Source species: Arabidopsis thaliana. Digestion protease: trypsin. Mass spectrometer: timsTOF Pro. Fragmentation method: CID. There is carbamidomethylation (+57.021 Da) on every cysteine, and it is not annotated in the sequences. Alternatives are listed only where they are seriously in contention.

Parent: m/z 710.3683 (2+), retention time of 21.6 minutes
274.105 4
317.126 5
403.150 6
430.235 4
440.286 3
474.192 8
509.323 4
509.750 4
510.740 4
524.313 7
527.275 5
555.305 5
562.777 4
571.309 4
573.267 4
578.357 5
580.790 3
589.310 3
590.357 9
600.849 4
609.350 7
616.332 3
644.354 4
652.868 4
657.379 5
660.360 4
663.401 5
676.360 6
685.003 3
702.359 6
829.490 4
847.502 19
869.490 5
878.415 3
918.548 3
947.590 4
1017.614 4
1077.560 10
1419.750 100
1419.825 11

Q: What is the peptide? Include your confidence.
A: DSAEAVEKTSAAIK (confidence 0.99)

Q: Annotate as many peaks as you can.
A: {"b3": 274.105, "b4": 403.150, "b5": 474.192, "b10^2": 509.750, "b6": 573.267, "b12^2": 580.790, "y6": 590.357, "y12^2": 609.350, "y13-NH3^2": 644.354, "y13^2": 652.868, "y8-H2O": 829.490, "y8": 847.502, "y10": 1017.614, "precursor": 1419.750}

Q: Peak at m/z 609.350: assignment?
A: At m/z 609.350: y12^2, corresponding to the last 12 residues (AEAVEKTSAAIK), charge 2+.

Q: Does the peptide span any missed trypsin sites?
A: Count: 1. Location: after K8.

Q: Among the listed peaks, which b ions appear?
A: b3, b4, b5, b6, b10 and b12.

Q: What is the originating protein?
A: Large ribosomal subunit protein uL4y (RPL4D, P49691), residues 162 to 175 (not unique: other genes encoding it, 7).